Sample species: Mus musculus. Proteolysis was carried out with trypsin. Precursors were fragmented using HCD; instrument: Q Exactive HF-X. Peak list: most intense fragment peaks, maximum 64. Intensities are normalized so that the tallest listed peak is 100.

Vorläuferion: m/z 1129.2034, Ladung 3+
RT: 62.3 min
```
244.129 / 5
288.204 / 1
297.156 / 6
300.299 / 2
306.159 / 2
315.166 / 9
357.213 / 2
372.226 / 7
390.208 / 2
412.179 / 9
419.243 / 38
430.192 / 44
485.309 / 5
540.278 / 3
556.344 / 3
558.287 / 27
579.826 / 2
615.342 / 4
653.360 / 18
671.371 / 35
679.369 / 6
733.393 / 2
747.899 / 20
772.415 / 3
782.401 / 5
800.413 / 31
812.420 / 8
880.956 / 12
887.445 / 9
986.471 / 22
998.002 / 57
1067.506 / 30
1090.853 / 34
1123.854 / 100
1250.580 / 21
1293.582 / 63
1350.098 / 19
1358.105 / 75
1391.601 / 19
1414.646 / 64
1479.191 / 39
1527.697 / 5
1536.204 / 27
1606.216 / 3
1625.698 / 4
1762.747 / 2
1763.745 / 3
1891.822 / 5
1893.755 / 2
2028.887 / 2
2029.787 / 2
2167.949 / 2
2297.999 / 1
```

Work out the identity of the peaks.
306.16 y2+ +MR
419.24 y3+ +L
579.83 y9++
615.34 y10++ +A
679.37 y11++ +Q
747.90 y12++ +H
812.42 y13++ +E
880.96 y14++ +H
998.00 y16++ +AY
1293.58 y21++
1358.11 y22++ +E
1414.65 y23++ +L
1536.20 y25++ +DK
1090.85 y27+++ +AK
315.17 b3+ +DAK
430.19 b4+ +D
558.29 b5+ +K
671.37 b6+ +L
800.41 b7+ +E
887.45 b8+ +S
1391.60 b12+
1625.70 b14+ +AY
1762.75 b15+ +H
1527.70 y25-NH3++
297.16 b3-H2O+
412.18 b4-H2O+
540.28 b5-H2O+
653.36 b6-H2O+
782.40 b7-H2O+
772.42 a7+
244.13 int(KD)
357.21 int(DKL)
372.23 int(KDK)
485.31 int(KDKL)
1763.75 b15+ isotope

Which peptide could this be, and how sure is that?
DAKDKLESEMEDAYHEHQANLLRQDLMR (98%)